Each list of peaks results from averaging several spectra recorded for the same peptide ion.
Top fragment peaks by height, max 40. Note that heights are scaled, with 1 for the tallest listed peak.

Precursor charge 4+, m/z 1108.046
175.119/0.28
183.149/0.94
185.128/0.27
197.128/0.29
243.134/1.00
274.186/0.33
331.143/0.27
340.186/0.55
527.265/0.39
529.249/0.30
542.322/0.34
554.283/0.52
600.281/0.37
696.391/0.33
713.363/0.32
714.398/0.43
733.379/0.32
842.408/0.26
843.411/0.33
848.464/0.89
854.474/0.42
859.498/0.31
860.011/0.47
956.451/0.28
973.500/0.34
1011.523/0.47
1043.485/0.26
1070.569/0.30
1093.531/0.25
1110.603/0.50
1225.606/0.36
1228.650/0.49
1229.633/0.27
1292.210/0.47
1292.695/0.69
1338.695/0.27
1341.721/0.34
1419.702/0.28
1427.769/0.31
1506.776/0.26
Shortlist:
1) IAPIFFNTMEDAGALPIEVDVSN(deam)LNM(ox)GDVIDVYPYKGEVR | uncertain
2) IAPIFFNTMEDAGALPIEVDVSNLN(deam)M(ox)GDVIDVYPYKGEVR | uncertain
Too few site-determining ions to place the modification firmly.
From protein: Aconitate hydratase B (acnB, P36683) | Taxon: Escherichia coli
Fragment assignments under the best match: 848.464 = y7; 340.186 = internal PIE; 554.283 = internal PIEVD; 1110.603 = y9; 1011.523 = y8; 1225.606 = y10; 542.322 = b5; 274.186 = y2; 733.379 = y6-18; 175.119 = y1; 1419.702 = y25(2+); 185.128 = b2; 1338.695 = y11; 1093.531 = y19(2+)

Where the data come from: Derived from Escherichia coli. The spectra were recorded with HCD fragmentation.